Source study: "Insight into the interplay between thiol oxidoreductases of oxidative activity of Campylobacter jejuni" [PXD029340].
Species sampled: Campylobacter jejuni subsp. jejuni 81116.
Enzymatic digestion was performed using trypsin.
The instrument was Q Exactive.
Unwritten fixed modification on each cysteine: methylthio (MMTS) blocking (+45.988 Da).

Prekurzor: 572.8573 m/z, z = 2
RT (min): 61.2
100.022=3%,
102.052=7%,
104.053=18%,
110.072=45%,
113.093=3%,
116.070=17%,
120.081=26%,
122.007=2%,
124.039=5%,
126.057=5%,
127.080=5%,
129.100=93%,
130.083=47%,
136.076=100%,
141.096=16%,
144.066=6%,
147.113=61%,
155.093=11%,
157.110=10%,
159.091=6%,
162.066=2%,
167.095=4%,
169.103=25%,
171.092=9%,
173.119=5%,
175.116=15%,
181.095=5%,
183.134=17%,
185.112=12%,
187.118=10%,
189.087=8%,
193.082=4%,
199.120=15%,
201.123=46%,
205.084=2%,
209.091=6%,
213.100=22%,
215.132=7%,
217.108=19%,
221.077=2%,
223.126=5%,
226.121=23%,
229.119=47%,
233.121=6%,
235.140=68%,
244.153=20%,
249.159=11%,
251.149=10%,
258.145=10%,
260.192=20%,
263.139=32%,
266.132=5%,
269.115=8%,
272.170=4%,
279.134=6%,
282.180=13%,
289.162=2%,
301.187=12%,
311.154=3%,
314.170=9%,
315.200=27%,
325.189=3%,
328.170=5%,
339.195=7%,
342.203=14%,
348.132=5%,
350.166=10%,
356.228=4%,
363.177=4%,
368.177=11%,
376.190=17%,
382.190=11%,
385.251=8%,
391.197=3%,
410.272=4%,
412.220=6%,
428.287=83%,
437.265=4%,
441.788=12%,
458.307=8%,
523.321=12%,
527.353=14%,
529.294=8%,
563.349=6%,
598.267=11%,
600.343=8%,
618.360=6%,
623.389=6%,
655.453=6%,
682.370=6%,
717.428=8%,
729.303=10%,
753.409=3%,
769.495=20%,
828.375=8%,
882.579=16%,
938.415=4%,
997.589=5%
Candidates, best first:
1) VYLNKVPALK, probability 0.99
Mass error: -1.3 ppm; Explained intensity: 34%; Measured neutral mass: 1143.700 Da
Fragment matches:
ion	m/z
Y immonium	136.08
y1	147.11
a2	235.14
y2	260.19
b2	263.14
PAL internal	282.18
LNK internal	356.23
y7^2+	385.25
YLN internal	391.20
y4	428.29
y8^2+	441.79
y9^2+	523.32
y5	527.35
b5-H2O	600.34
b5	618.36
y6	655.45
b6	717.43
y7	769.50
y8	882.58
Likely co-fragmented peptide: DTMLHMVPAK, charge 2, m/z 571.79; its peaks: y3 315.20, b5 598.27, y6 682.37, b6 729.30, b7 828.38